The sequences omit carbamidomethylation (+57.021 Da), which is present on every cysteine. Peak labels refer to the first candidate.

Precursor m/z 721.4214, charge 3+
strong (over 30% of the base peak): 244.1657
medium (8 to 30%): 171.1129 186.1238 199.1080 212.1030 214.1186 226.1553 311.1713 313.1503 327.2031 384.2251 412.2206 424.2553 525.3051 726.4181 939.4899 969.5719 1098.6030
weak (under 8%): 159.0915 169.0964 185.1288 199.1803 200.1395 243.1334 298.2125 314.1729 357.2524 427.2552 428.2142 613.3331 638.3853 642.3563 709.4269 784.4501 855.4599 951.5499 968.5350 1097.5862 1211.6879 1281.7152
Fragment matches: 171.1129 -> a2, 185.1288 -> internal IA, 186.1238 -> internal GK, 199.1080 -> b2, 212.1030 -> internal PN, 214.1186 -> internal NV, 226.1553 -> y2-H2O, 243.1334 -> internal LE, 244.1657 -> y2, 298.2125 -> internal LIA, 311.1713 -> internal PNV, 313.1503 -> b3, 314.1729 -> internal ALE, 327.2031 -> y6-NH3++, 357.2524 -> y3, 384.2251 -> y7-NH3++, 412.2206 -> b4, 424.2553 -> internal PNVL, 427.2552 -> internal IALE, 428.2142 -> internal NELA, 525.3051 -> b5, 638.3853 -> b6, 709.4269 -> b7, 784.4501 -> y7, 951.5499 -> b9, 969.5719 -> y9, 1098.6030 -> y10, 1211.6879 -> y11
ID: TPNVLIALELEGKNELAIPK 0.99
Modifications: none
Molecular formula: C98H168N24O30
Calculated monoisotopic mass: 2161.2358 Da
Intensity explained: 82%
Observed mass: 2161.242 Da
Order not shown by the fragments: T1-P2, L8-E9, G12-K13, N14-A17, P19-K20

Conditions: The biological source of the sample is Streptomyces peucetius subsp. caesius. The peptides result from digestion with trypsin. For these measurements the instrument was Q Exactive HF and fragmentation was done by HCD.